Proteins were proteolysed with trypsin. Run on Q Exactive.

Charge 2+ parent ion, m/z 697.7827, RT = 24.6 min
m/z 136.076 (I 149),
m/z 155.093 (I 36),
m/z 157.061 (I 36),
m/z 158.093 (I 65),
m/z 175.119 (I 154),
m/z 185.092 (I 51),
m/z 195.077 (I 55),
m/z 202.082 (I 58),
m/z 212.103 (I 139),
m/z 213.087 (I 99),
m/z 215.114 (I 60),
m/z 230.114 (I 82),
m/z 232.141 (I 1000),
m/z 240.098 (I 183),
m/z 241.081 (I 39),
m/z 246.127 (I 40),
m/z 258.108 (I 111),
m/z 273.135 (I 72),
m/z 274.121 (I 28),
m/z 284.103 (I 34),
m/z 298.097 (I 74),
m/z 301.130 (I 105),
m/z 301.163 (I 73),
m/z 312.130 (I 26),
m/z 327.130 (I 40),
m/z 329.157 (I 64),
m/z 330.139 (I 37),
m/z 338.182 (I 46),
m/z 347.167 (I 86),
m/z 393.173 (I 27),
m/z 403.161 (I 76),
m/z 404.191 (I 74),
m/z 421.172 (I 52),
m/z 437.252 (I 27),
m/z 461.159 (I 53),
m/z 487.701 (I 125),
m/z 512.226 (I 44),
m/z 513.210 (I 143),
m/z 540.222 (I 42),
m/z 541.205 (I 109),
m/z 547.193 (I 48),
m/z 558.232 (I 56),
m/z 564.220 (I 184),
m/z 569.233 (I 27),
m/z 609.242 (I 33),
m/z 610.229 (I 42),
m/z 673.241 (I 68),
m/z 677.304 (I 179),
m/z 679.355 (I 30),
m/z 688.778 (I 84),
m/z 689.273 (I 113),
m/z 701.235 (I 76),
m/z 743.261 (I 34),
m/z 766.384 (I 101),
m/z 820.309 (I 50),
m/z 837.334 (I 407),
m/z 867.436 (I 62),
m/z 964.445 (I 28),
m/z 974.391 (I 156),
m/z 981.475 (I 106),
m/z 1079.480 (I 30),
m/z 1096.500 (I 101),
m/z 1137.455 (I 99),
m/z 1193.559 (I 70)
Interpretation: QEYHC(cam)IC(cam)GN(deam)GR (very high)
Chemical formula: C55H83N19O20S2 | Theoretical neutral mass: 1393.5503 Da | Precursor mass error: +0.4 ppm | Explained intensity: 73% | Bond coverage: 9 of 10 | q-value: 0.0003 | Order not fixed by the main ion series: Q1-E2
Fragment matches:
m/z 136.076 (I 149) "imm Y",
m/z 155.093 (I 36) "?",
m/z 157.061 (I 36) "?",
m/z 158.093 (I 65) "y1-NH3",
m/z 175.119 (I 154) "y1",
m/z 185.092 (I 51) "?",
m/z 195.077 (I 55) "?",
m/z 202.082 (I 58) "?",
m/z 212.103 (I 139) "?",
m/z 213.087 (I 99) "?",
m/z 215.114 (I 60) "y2-NH3",
m/z 230.114 (I 82) "a2",
m/z 232.141 (I 1000) "y2",
m/z 240.098 (I 183) "b2-H2O",
m/z 241.081 (I 39) "b2-NH3",
m/z 246.127 (I 40) "C(cam)I-CO internal",
m/z 258.108 (I 111) "b2",
m/z 273.135 (I 72) "YH-CO internal",
m/z 274.121 (I 28) "C(cam)I internal",
m/z 284.103 (I 34) "?",
m/z 298.097 (I 74) "HC(cam) internal",
m/z 301.130 (I 105) "YH internal",
m/z 301.163 (I 73) "?",
m/z 312.130 (I 26) "?",
m/z 327.130 (I 40) "?",
m/z 329.157 (I 64) "y3-H2O",
m/z 330.139 (I 37) "y3-NH3",
m/z 338.182 (I 46) "?",
m/z 347.167 (I 86) "y3",
m/z 393.173 (I 27) "a3",
m/z 403.161 (I 76) "b3-H2O",
m/z 404.191 (I 74) "y4",
m/z 421.172 (I 52) "b3",
m/z 437.252 (I 27) "?",
m/z 461.159 (I 53) "YHC(cam) internal",
m/z 487.701 (I 125) "y8 2+",
m/z 512.226 (I 44) "?",
m/z 513.210 (I 143) "?",
m/z 540.222 (I 42) "b4-H2O",
m/z 541.205 (I 109) "b4-NH3",
m/z 547.193 (I 48) "y5-NH3",
m/z 558.232 (I 56) "b4",
m/z 564.220 (I 184) "y5",
m/z 569.233 (I 27) "y9 2+",
m/z 609.242 (I 33) "?",
m/z 610.229 (I 42) "?",
m/z 673.241 (I 68) "?",
m/z 677.304 (I 179) "y6",
m/z 679.355 (I 30) "?",
m/z 688.778 (I 84) "parent-H2O 2+",
m/z 689.273 (I 113) "parent-NH3 2+",
m/z 701.235 (I 76) "b5-NH3",
m/z 743.261 (I 34) "?",
m/z 766.384 (I 101) "?",
m/z 820.309 (I 50) "y7-NH3",
m/z 837.334 (I 407) "y7",
m/z 867.436 (I 62) "?",
m/z 964.445 (I 28) "?",
m/z 974.391 (I 156) "y8",
m/z 981.475 (I 106) "?",
m/z 1079.480 (I 30) "?",
m/z 1096.500 (I 101) "?",
m/z 1137.455 (I 99) "y9",
m/z 1193.559 (I 70) "?"